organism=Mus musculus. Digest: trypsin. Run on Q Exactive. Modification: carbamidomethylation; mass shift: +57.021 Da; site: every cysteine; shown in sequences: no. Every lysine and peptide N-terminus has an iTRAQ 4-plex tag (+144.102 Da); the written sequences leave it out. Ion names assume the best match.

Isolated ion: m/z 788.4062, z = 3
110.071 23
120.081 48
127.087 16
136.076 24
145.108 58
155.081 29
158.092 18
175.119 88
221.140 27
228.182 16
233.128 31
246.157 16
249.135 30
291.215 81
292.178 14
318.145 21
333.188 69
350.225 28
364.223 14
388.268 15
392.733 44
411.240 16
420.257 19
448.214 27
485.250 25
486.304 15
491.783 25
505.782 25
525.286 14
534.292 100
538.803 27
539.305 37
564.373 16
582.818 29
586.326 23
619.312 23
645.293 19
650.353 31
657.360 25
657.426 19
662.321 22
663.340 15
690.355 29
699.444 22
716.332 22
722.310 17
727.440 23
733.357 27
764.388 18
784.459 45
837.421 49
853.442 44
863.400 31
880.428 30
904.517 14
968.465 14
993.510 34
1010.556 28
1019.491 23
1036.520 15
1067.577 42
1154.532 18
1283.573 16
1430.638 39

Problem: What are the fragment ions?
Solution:
- y1, 175.119
- y3, 333.188
- y4, 448.214
- y6, 662.321
- y7, 733.357
- y8, 880.428
- y10, 1036.520
- b2, 564.373
- b3, 727.440
- b3^2, 364.223
- b4, 784.459
- b4^2, 392.733
- b6, 1010.556
- b6^2, 505.782
- b7, 1067.577
- b7^2, 534.292
- b8^2, 582.818
- y1-NH3, 158.092
- y6-NH3, 645.293
- y7-NH3, 716.332
- y8-NH3, 863.400
- y10-NH3, 1019.491
- b7-H2O^2, 525.286
- a3, 699.444
- internal GP-CO, 127.087
- internal GP, 155.081
- internal YGP, 318.145
- imm F, 120.081
- imm Y, 136.076
- tag ion, 145.108

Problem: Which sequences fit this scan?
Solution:
* KFYGPEGPYGVFAGR[Deamidated]DASR: 90%